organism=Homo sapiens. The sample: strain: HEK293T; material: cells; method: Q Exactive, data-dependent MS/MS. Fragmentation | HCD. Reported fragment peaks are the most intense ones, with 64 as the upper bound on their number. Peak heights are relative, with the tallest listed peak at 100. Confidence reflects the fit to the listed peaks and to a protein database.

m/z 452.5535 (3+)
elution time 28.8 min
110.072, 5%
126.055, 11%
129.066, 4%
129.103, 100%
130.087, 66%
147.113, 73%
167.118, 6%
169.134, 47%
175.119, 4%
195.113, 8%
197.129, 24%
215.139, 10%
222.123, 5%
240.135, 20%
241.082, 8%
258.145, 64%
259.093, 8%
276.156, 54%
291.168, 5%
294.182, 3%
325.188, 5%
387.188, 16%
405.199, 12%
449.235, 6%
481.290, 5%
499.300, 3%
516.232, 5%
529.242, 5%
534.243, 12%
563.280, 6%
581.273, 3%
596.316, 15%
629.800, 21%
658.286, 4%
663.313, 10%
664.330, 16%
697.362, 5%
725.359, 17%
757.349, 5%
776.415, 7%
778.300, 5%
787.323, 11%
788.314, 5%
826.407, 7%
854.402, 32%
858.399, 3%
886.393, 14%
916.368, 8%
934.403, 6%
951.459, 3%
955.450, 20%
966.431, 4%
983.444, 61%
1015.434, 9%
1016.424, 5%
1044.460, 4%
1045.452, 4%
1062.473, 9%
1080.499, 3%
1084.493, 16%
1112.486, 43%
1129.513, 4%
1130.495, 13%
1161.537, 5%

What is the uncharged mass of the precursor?
It comes to 1354.639 Da, via (m/z − 1.00728) × 3.

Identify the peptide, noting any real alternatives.
PPVQRDEEEEK (prob. 0.99)

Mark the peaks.
y1-H2O 129.103; y1-NH3 130.087; y1 147.113; a2 167.118; b2 195.113; y2-H2O 258.145; y2 276.156; b3 294.182; int(PVQ) 325.188; y3-H2O 387.188; y3 405.199; int(PVQR) 481.290; y4-H2O 516.232; y4 534.243; y9 2+ 581.273; int(PVQRD) 596.316; y10 2+ 629.800; int(PVQRDE) 725.359; y7 934.403; b8 951.459; y8-H2O 1044.460; y8-NH3 1045.452; y8 1062.473; b9 1080.499; y9 1161.537

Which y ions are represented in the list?
y1, y2, y3, y4, y7, y8, y9 and y10.

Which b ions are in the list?
b2, b3, b8 and b9.

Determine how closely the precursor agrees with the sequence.
Computed m/z 452.5528, giving +1.6 ppm error.